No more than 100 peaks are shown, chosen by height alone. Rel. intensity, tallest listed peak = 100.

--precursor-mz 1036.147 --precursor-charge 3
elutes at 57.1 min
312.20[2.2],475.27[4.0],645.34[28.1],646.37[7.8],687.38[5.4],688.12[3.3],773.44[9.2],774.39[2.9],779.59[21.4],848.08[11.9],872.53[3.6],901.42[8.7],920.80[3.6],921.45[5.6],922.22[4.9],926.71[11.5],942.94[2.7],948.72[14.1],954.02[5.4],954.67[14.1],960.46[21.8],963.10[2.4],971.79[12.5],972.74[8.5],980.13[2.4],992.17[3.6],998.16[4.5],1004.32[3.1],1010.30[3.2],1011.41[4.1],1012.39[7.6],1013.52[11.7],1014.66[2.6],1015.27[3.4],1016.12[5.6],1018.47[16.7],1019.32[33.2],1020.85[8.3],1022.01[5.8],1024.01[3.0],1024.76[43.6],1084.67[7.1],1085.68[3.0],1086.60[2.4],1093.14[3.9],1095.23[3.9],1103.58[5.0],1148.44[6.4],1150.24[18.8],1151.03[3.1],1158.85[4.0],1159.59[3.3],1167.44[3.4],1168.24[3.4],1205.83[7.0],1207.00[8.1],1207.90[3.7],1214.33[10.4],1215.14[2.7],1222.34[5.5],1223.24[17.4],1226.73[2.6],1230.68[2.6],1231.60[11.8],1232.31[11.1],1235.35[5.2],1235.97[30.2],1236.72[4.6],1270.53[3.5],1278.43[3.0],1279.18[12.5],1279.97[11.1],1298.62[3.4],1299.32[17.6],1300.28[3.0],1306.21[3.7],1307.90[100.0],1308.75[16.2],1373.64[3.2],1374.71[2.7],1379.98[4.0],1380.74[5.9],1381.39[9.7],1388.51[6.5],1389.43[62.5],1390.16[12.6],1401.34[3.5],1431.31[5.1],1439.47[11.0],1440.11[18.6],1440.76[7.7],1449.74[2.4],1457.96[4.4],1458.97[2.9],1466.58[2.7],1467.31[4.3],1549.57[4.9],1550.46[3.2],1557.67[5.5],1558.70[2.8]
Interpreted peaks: 1373.64: y11; 1557.67: y13 +PS; 848.08: y14++ +H; 921.45: y15++ +F; 1093.14: y18++ +QNT; 1150.24: y19++ +N; 1207.00: y20++ +N; 1235.97: y21++ +G; 1279.18: y22++ +S; 1307.90: y23++ +G; 1389.43: y24++ +Y; 926.71: y24+++; 1440.11: y25++ +T; 960.46: y25+++; 1549.57: b14; 980.13: b18++; 1018.47: y8-NH3; 475.27: b4-H2O; 779.59: y13++ or y6; 971.79: y16++ or b18-NH3++; 1374.71: y11 iso1; 1550.46: b14 iso1; 1558.70: y13 iso1
Putative IDs: {"NNTYGSGNNQNTFHPSPQLQQQPQNMR(+6.02)": "almost certain"}
Modifications: a heavy SILAC label on R27
Calculated mass: 3105.4167 Da
Explained intensity: 41%
Protein: Protein SKG3 (SKG3, Q06315)
Location: 939-965

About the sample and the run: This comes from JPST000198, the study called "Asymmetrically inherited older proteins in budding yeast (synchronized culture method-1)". Sample: Saccharomyces cerevisiae. Digestion enzyme: trypsin. Run on LTQ Orbitrap. MS2 resolution: low (0.5 m/z tolerance).